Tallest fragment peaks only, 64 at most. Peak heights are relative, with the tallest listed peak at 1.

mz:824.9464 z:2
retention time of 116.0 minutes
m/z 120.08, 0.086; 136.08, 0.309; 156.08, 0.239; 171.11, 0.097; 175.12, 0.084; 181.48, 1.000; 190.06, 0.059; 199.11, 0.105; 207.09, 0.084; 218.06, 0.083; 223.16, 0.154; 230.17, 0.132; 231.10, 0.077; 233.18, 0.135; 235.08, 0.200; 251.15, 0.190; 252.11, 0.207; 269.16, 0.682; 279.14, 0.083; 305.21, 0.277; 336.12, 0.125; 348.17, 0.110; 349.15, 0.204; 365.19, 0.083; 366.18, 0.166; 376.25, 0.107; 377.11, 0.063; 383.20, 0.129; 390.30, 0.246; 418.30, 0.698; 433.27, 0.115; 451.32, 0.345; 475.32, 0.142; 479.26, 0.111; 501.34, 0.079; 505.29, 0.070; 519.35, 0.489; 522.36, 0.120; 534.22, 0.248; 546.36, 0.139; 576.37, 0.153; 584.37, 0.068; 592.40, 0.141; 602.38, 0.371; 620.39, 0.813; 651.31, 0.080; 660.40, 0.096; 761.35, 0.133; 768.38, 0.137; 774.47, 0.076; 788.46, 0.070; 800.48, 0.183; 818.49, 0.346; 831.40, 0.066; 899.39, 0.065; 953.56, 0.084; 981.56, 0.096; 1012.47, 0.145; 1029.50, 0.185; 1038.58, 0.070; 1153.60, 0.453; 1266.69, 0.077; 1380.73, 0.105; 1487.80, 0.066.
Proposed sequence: (tmtpro)-LTTPTYGDLNHL, probability 99%
PTMs: a TMTpro tag on the N-terminus
Monoisotopic mass: 1647.8793 Da
Backbone bonds with an ion: 9 of 11
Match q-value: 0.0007
Peptide ends: one end was not made by the enzyme
Peak annotations:
269.16	y2
383.20	y3
831.40	y7
1029.50	y9
418.30	b1
519.35	b2
620.39	b3
818.49	b5
981.56	b6
1038.58	b7
1153.60	b8
1266.69	b9
1380.73	b10
251.15	y2-H2O
365.19	y3-H2O
366.18	y3-NH3
479.26	y4-NH3
651.31	y6-NH3
1012.47	y9-NH3
501.34	b2-H2O
602.38	b3-H2O
800.48	b5-H2O
390.30	a1
592.40	a3
953.56	a6
171.11	TP-CO internal
199.11	TP internal
252.11	NH internal
336.12	YGD internal
534.22	PTYGD internal
136.08	Y immonium
305.21	intact tag

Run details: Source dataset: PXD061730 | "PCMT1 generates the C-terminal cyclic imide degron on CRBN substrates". Species in the dataset: Homo sapiens and Mus musculus. Sample details: run type: fraction series; material: hippocampus; tmt channels: wild type and Crbn knockout mice (4 each); fraction: 4. The digesting enzyme was trypsin. Spectra were recorded on Orbitrap Eclipse using HCD fragmentation.